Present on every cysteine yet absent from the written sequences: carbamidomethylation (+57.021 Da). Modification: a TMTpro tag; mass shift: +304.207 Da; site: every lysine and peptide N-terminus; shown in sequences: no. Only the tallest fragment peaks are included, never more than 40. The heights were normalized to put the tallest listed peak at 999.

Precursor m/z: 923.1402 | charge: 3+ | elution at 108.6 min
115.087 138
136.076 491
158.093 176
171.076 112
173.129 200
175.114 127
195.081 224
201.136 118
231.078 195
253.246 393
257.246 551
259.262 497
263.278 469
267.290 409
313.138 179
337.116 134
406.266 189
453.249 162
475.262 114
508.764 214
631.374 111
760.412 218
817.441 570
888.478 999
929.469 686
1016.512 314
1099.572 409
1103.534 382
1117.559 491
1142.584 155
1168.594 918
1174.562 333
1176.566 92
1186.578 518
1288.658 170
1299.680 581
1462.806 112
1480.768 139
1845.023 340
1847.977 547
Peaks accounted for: {"immonium Y": 136.076, "y1-NH3+": 158.093, "b1+": 406.266, "y5+": 475.262, "y10++": 508.764, "b3+": 631.374, "b4+": 760.412, "b5+": 817.441, "b6+": 888.478, "y9+": 929.469, "y10+": 1016.512, "b8-H2O+": 1099.572, "y11+": 1103.534, "b8+": 1117.559, "y12+": 1174.562, "b10-H2O+": 1299.680, "b11+": 1480.768}
First choice: TPQEGAQTSIYLASSPEVEGVSGR, probability 99%
Precursor mass error: -0.3 ppm | Explained intensity: 49% | Bonds covered: 12 of 23 | Neutral mass: 2766.399 Da | Order not fixed by the main ion series: P2-Q3, Q7-T8, S9-Y11, P16-E19, G20-R24

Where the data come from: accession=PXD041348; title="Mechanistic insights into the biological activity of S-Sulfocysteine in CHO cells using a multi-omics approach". The specimen is from Cricetulus griseus. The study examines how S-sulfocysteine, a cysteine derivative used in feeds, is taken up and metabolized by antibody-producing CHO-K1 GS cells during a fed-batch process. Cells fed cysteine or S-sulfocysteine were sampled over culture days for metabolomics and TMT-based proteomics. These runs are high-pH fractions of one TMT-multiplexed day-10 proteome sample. Conditions of this sample: run type: fraction series; strain: CHO-K1 GS; material: cells; extract: tryptic peptides, high pH reversed-phase fraction; fraction: fraction 2. The proteins underwent trypsin digestion. Which instrument? timsTOF Pro.